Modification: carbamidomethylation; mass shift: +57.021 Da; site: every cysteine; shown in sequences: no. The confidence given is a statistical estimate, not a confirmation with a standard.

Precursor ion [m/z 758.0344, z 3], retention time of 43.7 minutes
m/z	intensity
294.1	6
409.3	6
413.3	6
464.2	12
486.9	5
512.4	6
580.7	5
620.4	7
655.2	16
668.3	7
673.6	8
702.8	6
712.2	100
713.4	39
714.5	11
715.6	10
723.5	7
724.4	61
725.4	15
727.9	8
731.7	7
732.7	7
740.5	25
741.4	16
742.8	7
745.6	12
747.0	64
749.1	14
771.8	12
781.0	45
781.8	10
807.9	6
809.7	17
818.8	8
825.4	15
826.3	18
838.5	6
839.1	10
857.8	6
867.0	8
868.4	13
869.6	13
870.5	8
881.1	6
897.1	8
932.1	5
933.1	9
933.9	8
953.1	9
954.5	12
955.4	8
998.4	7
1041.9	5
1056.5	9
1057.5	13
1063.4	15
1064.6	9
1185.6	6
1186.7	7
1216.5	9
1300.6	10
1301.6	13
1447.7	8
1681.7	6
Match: LAILTDIQGMEDFLGDMDFK [99%]
Precursor error: +0.5 ppm; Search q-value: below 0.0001; Protein match: Polyribonucleotide nucleotidyltransferase (pnp, A0AAC9QWQ6); Position in protein: 471-490; Protein's organism: Eubacterium limosum; Stretches of unproven order: L1-T5, D6-I7, G9-M10
Peaks accounted for:
294.1	6	y2+
409.3	6	y3+
413.3	6	y7++
464.2	12	n/a
486.9	5	y8++
512.4	6	b5+
580.7	5	n/a
620.4	7	n/a
655.2	16	y5+
668.3	7	n/a
673.6	8	n/a
702.8	6	y12++
712.2	100	y6+
713.4	39	y6+ iso1
714.5	11	n/a
715.6	10	n/a
723.5	7	n/a
724.4	61	b13++
725.4	15	n/a
727.9	8	n/a
731.7	7	n/a
732.7	7	n/a
740.5	25	b7+
741.4	16	b7+ iso1
742.8	7	n/a
745.6	12	n/a
747.0	64	n/a
749.1	14	n/a
771.8	12	b14-H2O++
781.0	45	b14++
781.8	10	n/a
807.9	6	n/a
809.7	17	b15++
818.8	8	n/a
825.4	15	y7+
826.3	18	n/a
838.5	6	n/a
839.1	10	n/a
857.8	6	b16-H2O++
867.0	8	b16++
868.4	13	b8+
869.6	13	n/a
870.5	8	n/a
881.1	6	y15++
897.1	8	n/a
932.1	5	n/a
933.1	9	n/a
933.9	8	n/a
953.1	9	n/a
954.5	12	n/a
955.4	8	n/a
998.4	7	n/a
1041.9	5	n/a
1056.5	9	b10+
1057.5	13	n/a
1063.4	15	b19++
1064.6	9	n/a
1185.6	6	b11+
1186.7	7	n/a
1216.5	9	y10+
1300.6	10	b12+
1301.6	13	n/a
1447.7	8	b13+
1681.7	6	n/a

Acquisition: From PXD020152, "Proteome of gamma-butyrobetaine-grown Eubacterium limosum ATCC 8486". Sample origin: Eubacterium limosum. Recorded for this sample: strain: ATCC 8486; genome: CP019962.1; material: cells; treatment: gamma-butyrobetaine as growth substrate; dose: 50 mM; medium: defined anaerobic low salt medium. The protease used was trypsin. These spectra were measured on Orbitrap Fusion. Fragments were measured at unit resolution, so match them within 0.5 m/z.